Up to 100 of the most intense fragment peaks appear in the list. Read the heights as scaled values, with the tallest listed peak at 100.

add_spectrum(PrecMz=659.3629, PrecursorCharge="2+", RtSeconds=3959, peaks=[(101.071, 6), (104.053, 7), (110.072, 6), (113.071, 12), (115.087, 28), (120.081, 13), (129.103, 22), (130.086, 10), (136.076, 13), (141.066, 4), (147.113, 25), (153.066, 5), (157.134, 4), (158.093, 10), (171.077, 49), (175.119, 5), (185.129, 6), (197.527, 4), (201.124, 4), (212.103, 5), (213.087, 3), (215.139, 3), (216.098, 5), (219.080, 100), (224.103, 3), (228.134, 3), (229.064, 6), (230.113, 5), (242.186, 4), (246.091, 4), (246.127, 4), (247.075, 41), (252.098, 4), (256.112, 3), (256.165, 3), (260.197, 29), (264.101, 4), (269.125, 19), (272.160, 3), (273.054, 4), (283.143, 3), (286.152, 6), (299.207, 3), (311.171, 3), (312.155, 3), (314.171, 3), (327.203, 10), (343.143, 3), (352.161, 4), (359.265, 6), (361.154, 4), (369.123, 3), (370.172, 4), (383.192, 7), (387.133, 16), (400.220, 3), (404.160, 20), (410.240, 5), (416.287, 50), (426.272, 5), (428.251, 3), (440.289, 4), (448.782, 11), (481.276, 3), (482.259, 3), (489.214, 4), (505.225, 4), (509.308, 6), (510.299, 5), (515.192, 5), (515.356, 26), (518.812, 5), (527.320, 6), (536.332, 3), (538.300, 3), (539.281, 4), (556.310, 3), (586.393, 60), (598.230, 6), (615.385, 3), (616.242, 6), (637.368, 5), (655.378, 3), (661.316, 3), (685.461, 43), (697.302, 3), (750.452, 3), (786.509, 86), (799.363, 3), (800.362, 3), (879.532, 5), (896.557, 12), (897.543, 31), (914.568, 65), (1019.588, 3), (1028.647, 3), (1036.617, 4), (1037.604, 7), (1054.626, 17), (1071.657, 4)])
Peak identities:
| m/z | ion |
|---|---|
| 101.07 | Q immonium |
| 104.05 | M immonium |
| 129.10 | y(1)-18 |
| 130.09 | y(1)-17 |
| 147.11 | y(1) |
| 201.12 | TV internal |
| 212.10 | QT-18 internal |
| 219.08 | a(2) |
| 228.13 | AVG internal |
| 229.06 | b(2)-18 |
| 230.11 | QT internal |
| 242.19 | y(2)-18 |
| 247.08 | b(2) |
| 256.17 | VGV internal |
| 260.20 | y(2) |
| 272.16 | TVA internal |
| 286.15 | R[Deamidated]Q internal |
| 327.20 | VAVG internal |
| 359.27 | y(3) |
| 387.13 | b(3)-17 |
| 400.22 | QTVA internal |
| 404.16 | b(3) |
| 416.29 | y(4) |
| 448.78 | y(9)-18^2 |
| 515.19 | b(4)-17 |
| 515.36 | y(5) |
| 527.32 | y(10)-18^2 |
| 536.33 | y(10)^2 |
| 586.39 | y(6) |
| 616.24 | b(5)-17 |
| 685.46 | y(7) |
| 786.51 | y(8) |
| 896.56 | y(9)-18 |
| 897.54 | y(9)-17 |
| 914.57 | y(9) |
| 1054.63 | y(10)-17 |
| 1071.66 | y(10) |
Top candidate: DMR[Deamidated]QTVAVGVIK
Match probability: 99%
Monoisotopic mass: 1316.7122 Da; Mass error: -0.7 ppm; Share of listed intensity explained: 67%; Bonds covered: 10 of 11; Measured neutral mass: 1316.711 Da

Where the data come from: Organism(s): Homo sapiens. Sample details: material: saliva; clinical group: healthy; fraction: 3. Digestion enzyme: trypsin. These are HCD spectra.